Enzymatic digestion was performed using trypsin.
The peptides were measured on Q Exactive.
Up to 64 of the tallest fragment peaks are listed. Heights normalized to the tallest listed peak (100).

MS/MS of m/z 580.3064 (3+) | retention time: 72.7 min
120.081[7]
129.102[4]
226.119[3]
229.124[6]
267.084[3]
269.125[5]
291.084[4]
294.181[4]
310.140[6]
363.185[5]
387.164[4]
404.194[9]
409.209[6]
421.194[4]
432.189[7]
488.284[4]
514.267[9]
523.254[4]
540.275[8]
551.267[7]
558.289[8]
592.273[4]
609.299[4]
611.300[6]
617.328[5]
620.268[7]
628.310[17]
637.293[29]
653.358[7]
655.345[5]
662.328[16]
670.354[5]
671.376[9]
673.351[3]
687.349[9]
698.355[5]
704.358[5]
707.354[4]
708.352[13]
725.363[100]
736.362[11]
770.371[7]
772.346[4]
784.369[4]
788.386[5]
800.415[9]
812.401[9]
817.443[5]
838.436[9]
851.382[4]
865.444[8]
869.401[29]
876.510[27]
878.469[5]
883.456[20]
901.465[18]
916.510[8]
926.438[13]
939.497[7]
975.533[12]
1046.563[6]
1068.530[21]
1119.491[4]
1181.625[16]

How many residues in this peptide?
15 amino acid residues.

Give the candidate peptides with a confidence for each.
1. LDSNKIETIPNGYFK [0.99]

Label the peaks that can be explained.
y6: 725.36
y9: 1068.53
b8-H2O: 883.46
b8: 901.47
y5: 628.31
y10: 1181.63
b6: 671.38
y4: 514.27
b7: 800.42
b5-H2O: 540.28
b5: 558.29
b6-H2O: 653.36
int. PNGY: 432.19
immonium F: 120.08
y8: 939.50
y3(2+): 229.12
b14-NH3(2+): 788.39
y6(2+): 363.19
int. PNG: 269.13
y2: 294.18
y1-H2O: 129.10

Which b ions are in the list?
b5, b6, b7 and b8.

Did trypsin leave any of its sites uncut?
The enzyme failed to cut after K5, giving a count of 1.